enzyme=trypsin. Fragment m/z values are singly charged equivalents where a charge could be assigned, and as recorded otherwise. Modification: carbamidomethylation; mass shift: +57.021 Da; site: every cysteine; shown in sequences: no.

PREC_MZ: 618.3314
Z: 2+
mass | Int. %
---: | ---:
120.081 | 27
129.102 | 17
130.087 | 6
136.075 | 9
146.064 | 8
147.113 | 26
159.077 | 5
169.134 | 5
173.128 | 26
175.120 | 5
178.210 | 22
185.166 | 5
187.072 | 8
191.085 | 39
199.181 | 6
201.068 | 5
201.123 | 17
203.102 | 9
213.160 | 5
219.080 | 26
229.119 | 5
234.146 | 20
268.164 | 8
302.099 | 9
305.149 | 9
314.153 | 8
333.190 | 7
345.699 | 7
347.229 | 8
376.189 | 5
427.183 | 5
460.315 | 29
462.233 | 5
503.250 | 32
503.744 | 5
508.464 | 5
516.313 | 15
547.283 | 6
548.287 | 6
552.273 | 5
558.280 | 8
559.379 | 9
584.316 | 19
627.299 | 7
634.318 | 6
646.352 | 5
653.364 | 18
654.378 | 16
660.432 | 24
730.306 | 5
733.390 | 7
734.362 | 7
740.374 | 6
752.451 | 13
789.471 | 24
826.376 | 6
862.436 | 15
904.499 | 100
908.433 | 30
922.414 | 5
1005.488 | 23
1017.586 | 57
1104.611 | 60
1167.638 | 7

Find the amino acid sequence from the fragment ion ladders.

Given a precursor m/z of 618.3314 and a charge of 2+, the neutral mass equals 1234.648 Da.

The y ions, taken from the C-terminus, build up from water plus a proton (19.018):
y1 147.113: +128.095 = K
y2 234.146: +87.033 = S
y3 347.229: +113.083 = L/I
y4 460.315: +113.086 = L/I
y5 559.379: +99.064 = V
y6 660.432: +101.053 = T
y7 789.471: +129.039 = E
y8 904.499: +115.028 = D
y9 1017.586: +113.087 = L/I
y10 1104.611: +87.025 = S
What is left from the last y ion to MH+: 131.04 = M

Matched to MSLDETVLLSK, 1234.648 Da calc. These steps cannot tell L from I.

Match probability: 0.99
Fragment matches:
y1 147.11
y2 234.15
y3 347.23
y4 460.32
y5 559.38
y6 660.43
y7 789.47
y8 904.50
y9 1017.59
y10 1104.61
b2 219.08
y1-H2O 129.10
y1-NH3 130.09
b2-H2O 201.07
b3-H2O 314.15
a2 191.09
internal SL-CO 173.13
internal VL-CO 185.17
internal SL 201.12
internal VL 213.16
internal LD 229.12